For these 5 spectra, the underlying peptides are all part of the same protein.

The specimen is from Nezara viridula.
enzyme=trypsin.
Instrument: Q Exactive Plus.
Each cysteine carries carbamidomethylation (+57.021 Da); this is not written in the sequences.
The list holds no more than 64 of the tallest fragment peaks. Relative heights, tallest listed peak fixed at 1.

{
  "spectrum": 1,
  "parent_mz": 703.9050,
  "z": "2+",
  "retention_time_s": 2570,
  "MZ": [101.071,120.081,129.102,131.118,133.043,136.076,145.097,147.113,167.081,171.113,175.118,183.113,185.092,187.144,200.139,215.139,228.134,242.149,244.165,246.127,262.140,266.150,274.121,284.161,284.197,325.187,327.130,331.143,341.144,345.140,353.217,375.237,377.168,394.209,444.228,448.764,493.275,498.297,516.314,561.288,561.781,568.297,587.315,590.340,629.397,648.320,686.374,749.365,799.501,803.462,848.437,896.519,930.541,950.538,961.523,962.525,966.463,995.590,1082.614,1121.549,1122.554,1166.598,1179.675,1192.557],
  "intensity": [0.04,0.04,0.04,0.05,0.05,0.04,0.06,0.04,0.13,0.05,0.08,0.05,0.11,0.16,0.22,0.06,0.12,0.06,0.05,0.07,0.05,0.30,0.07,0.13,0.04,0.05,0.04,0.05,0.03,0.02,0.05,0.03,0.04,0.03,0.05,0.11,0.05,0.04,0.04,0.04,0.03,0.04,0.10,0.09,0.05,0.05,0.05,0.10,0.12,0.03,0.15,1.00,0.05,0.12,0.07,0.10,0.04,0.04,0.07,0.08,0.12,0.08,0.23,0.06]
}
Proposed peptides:
#1 NLPSVPIVPDISR: firm, 99%
Peak labels: y8 (896.519); int PSV-H2O (266.150); y11 (1179.675); a2 (200.139); int PSV (284.161); int PS-H2O (167.081); b2 (228.134); int PS (185.092); y8²⁺ (448.764); y5 (587.315); y11²⁺ (590.340); y1 (175.118); y10 (1082.614); b5-H2O (493.275); b3 (325.187); y9 (995.590); y9²⁺ (498.297); b4-H2O (394.209); b8-NH3 (803.462); y3 (375.237)

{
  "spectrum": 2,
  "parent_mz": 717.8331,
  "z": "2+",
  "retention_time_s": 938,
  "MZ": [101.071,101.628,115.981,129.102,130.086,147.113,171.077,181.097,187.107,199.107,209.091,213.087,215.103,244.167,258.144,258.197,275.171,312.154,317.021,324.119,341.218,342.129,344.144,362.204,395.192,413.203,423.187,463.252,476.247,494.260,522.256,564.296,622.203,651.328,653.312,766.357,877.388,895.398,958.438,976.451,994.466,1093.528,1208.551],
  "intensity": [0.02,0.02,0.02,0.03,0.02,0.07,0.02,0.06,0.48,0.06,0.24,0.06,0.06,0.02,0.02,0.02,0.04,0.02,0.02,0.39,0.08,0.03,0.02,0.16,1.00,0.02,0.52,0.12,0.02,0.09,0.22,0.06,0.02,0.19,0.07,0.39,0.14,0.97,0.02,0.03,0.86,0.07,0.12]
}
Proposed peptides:
#1 EPDVVEDSTTSQK: firm, 99%
Peak labels: y8 (895.398); y9 (994.466); b4-H2O (423.187); int DV-CO (187.107); b3-H2O (324.119); y7 (766.357); b2-H2O (209.091); b5-H2O (522.256); y6 (651.328); y3 (362.204); y8-H2O (877.388); y11 (1208.551); y4 (463.252); y1 (147.113); y12²⁺ (653.312); y10 (1093.528); int DV (215.103); int PD (213.087); a2 (199.107); y5 (564.296); y2 (275.171); y9-H2O (976.451); y1-H2O (129.102); b3 (342.129); int PDV (312.154); immonium Q (101.071); int VED (344.144); y2-NH3 (258.144); y1-NH3 (130.086)

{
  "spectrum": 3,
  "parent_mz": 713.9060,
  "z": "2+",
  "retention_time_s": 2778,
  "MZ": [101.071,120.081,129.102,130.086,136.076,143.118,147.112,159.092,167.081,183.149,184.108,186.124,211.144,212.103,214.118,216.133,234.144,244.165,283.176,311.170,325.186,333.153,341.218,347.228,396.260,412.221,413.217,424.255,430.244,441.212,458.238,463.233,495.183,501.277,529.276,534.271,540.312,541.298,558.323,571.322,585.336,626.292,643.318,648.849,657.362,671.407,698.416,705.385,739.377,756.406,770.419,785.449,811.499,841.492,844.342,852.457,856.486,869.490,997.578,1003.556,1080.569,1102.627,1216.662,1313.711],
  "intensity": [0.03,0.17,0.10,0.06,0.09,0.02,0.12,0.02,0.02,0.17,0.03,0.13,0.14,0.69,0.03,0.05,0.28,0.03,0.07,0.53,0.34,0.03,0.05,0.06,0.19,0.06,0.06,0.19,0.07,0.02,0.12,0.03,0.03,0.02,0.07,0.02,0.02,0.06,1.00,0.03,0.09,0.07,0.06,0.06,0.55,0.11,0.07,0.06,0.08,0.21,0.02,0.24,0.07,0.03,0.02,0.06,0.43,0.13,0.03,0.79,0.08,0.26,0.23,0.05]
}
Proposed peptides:
#1 IPNVFANIPNISK: firm, 99%
Peak labels: y5 (558.323); y9 (1003.556); int PN (212.103); y12²⁺ (657.362); int PNV (311.170); y8 (856.486); b3 (325.186); y2 (234.144); y10 (1102.627); y7 (785.449); y11 (1216.662); b7 (756.406); b4 (424.255); a4 (396.260); immonium F (120.081); a2 (183.149); b2 (211.144); b8 (869.490); int NV-CO (186.124); y1 (147.112); int PNVF (458.238); y6 (671.407); y1-H2O (129.102); b7-NH3 (739.377); int PNVFA (529.276); int PNVFAN (643.318); y12-NH3²⁺ (648.849); parent-NH3²⁺ (705.385); y1-NH3 (130.086); y3 (347.228); y5-NH3 (541.298); b8-NH3 (852.457); int PNIS (412.221); y2-H2O (216.133); y12 (1313.711); b5 (571.322); int NV (214.118); a8 (841.492); int PN-CO (184.108); int FAN (333.153); y5-H2O (540.312)

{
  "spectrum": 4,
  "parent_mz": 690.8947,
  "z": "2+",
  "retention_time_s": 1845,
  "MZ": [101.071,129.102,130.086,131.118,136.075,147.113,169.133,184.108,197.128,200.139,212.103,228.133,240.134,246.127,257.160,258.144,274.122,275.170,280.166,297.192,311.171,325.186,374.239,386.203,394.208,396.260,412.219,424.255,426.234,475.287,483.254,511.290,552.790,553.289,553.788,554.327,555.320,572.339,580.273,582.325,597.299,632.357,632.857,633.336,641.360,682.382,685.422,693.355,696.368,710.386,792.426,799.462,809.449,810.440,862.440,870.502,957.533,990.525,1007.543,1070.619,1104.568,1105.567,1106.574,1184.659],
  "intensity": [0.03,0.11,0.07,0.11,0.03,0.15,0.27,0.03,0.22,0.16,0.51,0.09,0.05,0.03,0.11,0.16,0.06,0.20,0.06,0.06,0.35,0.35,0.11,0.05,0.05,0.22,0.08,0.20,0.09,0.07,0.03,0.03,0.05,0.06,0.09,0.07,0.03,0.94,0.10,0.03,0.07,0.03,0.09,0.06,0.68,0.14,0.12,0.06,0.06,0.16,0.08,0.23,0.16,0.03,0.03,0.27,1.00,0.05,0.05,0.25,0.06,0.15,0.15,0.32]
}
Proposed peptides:
#1 VPNISANIPTVQK: firm, 99%
Peak labels: y9 (957.533); y5 (572.339); y12²⁺ (641.360); int PN (212.103); int PNI (325.186); b3 (311.171); y11 (1184.659); a2 (169.133); y8 (870.502); y10 (1070.619); y7 (799.462); a4 (396.260); b2 (197.128); b4 (424.255); y2 (275.170); b8 (809.449); y2-NH3 (258.144); int NI-CO (200.139); y1 (147.113); parent-NH3²⁺ (682.382); y6 (685.422); y3 (374.239); y2-H2O (257.160); y1-H2O (129.102); int NIPT (426.234); int NI (228.133); b8-NH3 (792.426); int PNIS (412.219); y1-NH3 (130.086); y5-H2O (554.327); int PNISAN (597.299); y4 (475.287); b7 (696.368); int NISA (386.203); b10 (1007.543); b10-NH3 (990.525); immonium Q (101.071); y12-H2O²⁺ (632.357); b6 (582.325); b5 (511.290); int PN-CO (184.108); int PNISA (483.254)

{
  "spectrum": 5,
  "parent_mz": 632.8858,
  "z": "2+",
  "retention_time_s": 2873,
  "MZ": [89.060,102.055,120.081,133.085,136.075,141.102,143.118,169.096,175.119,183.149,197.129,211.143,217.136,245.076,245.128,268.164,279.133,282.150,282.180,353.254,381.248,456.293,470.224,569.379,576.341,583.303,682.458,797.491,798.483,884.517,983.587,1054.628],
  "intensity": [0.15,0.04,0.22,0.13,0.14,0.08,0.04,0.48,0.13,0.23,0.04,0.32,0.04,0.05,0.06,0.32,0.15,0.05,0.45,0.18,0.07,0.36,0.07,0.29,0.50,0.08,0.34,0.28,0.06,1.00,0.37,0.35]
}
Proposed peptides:
#1 LPAVSDILPAIR: firm, 99%
Peak labels: y8 (884.517); y11²⁺ (576.341); int PA (169.096); b3 (282.180); y9 (983.587); y4 (456.293); y10 (1054.628); y6 (682.458); int PAV (268.164); b2 (211.143); y5 (569.379); y7 (797.491); a2 (183.149); a4 (353.254); y1 (175.119); int PA-CO (141.102); b6 (583.303); int PAVSD (470.224); b4 (381.248)

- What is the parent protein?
  Uncharacterized protein (NEZAVI_LOCUS11039, A0A9P0MP64).